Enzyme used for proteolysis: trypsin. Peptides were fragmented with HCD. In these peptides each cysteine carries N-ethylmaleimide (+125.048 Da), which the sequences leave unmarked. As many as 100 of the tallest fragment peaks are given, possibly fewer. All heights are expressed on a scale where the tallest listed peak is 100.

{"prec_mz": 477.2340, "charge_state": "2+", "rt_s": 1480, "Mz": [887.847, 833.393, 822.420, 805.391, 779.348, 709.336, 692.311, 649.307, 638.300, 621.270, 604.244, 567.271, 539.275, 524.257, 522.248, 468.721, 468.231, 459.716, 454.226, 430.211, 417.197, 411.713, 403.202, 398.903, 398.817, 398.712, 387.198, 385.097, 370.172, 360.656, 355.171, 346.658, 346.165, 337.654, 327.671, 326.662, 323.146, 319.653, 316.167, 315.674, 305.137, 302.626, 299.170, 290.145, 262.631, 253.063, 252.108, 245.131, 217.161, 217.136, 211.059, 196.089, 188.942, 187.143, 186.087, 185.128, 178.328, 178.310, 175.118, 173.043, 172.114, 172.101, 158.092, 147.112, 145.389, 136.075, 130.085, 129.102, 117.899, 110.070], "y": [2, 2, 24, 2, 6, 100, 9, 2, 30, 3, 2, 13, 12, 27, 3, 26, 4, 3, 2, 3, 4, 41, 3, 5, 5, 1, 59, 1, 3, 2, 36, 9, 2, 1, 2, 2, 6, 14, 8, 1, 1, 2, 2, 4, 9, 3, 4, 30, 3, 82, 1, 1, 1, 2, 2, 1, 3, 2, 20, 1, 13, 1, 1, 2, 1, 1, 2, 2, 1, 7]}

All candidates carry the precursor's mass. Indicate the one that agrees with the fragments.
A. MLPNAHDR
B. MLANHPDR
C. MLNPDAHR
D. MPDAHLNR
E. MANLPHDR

Answer: B
b and y ions matched in the spectrum: 8 for A, 16 for B, 7 for C, 4 for D and 8 for E.

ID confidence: almost certain
What each peak is: imm(H) 110.070; y1-NH3 158.092; y1 175.118; int LA 185.128; int AN 186.087; a2 217.136; b2 245.131; int NH 252.108; y4^2 262.631; y2 290.145; int LAN 299.170; b3 316.167; y5^2 319.653; int ANH 323.146; y6-H2O^2 346.165; y6-NH3^2 346.658; y6^2 355.171; y3-NH3 370.172; y3 387.198; y7-NH3^2 403.202; y7^2 411.713; b4 430.211; precursor-H2O^2 468.231; precursor-NH3^2 468.721; y4 524.257; a5 539.275; b5 567.271; y5-NH3 621.270; y5 638.300; y6-NH3 692.311; y6 709.336; b7 779.348; y7-NH3 805.391; y7 822.420